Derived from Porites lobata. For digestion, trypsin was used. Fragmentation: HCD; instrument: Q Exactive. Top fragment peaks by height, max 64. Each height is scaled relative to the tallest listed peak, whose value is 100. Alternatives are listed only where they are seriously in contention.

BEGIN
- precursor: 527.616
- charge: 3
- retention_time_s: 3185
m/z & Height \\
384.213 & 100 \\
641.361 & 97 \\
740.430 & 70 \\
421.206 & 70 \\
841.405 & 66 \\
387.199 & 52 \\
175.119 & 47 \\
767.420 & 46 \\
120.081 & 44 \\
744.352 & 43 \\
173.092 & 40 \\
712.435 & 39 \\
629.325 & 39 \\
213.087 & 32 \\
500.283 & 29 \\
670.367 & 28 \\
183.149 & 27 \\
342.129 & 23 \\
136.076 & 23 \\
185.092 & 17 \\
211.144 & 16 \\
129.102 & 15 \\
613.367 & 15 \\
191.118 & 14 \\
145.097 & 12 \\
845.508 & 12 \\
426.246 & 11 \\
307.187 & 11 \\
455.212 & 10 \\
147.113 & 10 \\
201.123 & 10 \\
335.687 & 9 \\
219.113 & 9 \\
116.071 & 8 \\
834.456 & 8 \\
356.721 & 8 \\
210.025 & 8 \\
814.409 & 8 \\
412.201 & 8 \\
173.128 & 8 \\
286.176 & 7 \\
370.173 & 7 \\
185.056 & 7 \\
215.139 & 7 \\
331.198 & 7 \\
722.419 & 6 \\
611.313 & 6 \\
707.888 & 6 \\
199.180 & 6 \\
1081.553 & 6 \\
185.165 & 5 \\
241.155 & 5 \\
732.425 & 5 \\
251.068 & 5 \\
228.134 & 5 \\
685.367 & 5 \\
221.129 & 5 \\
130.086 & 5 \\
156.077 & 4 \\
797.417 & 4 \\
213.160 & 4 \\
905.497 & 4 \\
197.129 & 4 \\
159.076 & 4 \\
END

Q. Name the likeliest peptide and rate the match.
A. LREELVPDELPDR
How sure: 0.99

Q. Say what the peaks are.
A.
m/z 175.119: y1
m/z 183.149: int LP-CO
m/z 185.092: int PD-CO
m/z 185.165: int LV-CO
m/z 191.118: b3-H2O²⁺
m/z 197.129: int VP
m/z 211.144: int LP
m/z 213.087: int PD
m/z 213.160: int LV
m/z 342.129: int PDE
m/z 370.173: y3-NH3
m/z 387.199: y3
m/z 412.201: y7-H2O²⁺
m/z 421.206: y7²⁺
m/z 455.212: int PDEL
m/z 500.283: y4
m/z 611.313: y5-H2O
m/z 613.367: a5
m/z 629.325: y5
m/z 641.361: b5
m/z 712.435: a6
m/z 722.419: b6-H2O
m/z 740.430: b6
m/z 744.352: y6
m/z 841.405: y7
m/z 1081.553: b9

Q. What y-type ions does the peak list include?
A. y1, y3, y4, y5, y6 and y7.

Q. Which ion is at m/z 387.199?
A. m/z 387.199 = y3; the last 3 residues (PDR), charge 1+.